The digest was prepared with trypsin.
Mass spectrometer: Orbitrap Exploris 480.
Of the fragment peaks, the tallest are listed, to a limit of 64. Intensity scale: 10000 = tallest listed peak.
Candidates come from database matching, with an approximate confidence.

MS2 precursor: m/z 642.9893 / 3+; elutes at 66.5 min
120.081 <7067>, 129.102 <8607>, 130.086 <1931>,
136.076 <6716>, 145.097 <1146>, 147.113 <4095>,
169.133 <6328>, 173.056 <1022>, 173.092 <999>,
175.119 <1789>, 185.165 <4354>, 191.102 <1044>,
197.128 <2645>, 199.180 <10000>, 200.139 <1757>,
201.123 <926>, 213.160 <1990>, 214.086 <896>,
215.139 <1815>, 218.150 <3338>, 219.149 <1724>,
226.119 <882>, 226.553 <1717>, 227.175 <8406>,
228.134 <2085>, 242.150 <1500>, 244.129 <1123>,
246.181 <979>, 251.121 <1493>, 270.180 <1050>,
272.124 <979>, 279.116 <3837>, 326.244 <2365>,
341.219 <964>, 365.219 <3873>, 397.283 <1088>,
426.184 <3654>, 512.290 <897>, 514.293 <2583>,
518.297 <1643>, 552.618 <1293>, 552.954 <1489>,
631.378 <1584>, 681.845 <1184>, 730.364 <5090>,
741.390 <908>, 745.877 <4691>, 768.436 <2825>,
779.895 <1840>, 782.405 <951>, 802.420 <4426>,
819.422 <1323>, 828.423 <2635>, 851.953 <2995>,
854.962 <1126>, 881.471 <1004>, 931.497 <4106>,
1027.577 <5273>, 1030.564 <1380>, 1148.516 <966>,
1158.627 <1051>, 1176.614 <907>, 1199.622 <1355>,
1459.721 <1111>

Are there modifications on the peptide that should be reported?
No, none.

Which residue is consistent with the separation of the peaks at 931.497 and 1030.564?
Peak-to-peak difference 99.067; matches valine (V), residue mass 99.068.

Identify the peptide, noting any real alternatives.
DGVPVGEDQVYHIELTR
Reliability: high

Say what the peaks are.
m/z 136.08: imm(Y)
m/z 173.06: b2
m/z 175.12: y1
m/z 244.13: a3
m/z 272.12: b3
m/z 518.30: y4
m/z 552.62: y14+++
m/z 552.95: y14+++ isotope
m/z 631.38: y5
m/z 730.36: y12++
m/z 768.44: y6
m/z 779.90: y13++
m/z 819.42: y14-H2O++
m/z 828.42: y14++
m/z 931.50: y7
m/z 1030.56: y8
m/z 1158.63: y9
m/z 1459.72: y12